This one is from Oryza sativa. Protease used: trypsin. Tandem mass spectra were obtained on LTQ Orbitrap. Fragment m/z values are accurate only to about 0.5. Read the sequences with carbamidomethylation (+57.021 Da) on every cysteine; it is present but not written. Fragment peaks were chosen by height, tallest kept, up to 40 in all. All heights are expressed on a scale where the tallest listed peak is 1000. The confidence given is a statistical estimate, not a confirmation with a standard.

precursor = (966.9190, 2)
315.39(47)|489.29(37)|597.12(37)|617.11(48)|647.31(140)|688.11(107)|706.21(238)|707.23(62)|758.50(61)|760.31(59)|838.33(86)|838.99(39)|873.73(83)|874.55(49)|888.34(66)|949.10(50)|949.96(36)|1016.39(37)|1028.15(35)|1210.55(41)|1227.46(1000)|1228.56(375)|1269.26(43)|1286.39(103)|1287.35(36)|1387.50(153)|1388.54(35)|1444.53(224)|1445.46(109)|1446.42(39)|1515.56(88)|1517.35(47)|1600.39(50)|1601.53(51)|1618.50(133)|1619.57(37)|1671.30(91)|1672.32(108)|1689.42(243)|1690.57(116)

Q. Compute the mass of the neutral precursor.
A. 1931.823 Da, obtained as 2 × (m/z − 1.00728).

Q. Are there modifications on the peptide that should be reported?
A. The answer is no.

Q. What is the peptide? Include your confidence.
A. ADACAGCPNQQICATAPK [very high, 99%]

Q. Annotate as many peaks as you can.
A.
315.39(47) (none)|489.29(37) (none)|597.12(37) (none)|617.11(48) (none)|647.31(140) (y6)|688.11(107) (b7-H2O)|706.21(238) (b7)|707.23(62) (b7 iso1)|758.50(61) (y14^2)|760.31(59) (y7)|838.33(86) (y15^2)|838.99(39) (none)|873.73(83) (y16^2)|874.55(49) (none)|888.34(66) (y8)|949.10(50) (none)|949.96(36) (none)|1016.39(37) (y9)|1028.15(35) (b10-NH3)|1210.55(41) (y11-NH3)|1227.46(1000) (y11)|1228.56(375) (y11 iso1)|1269.26(43) (b12-NH3)|1286.39(103) (b12)|1287.35(36) (b12 iso1)|1387.50(153) (y12)|1388.54(35) (y12 iso1)|1444.53(224) (y13)|1445.46(109) (y13 iso1)|1446.42(39) (b13)|1515.56(88) (y14)|1517.35(47) (b14)|1600.39(50) (b15-H2O)|1601.53(51) (none)|1618.50(133) (b15)|1619.57(37) (b15 iso1)|1671.30(91) (none)|1672.32(108) (none)|1689.42(243) (b16)|1690.57(116) (b16 iso1)

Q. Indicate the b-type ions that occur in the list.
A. b7, b12, b13, b14, b15 and b16.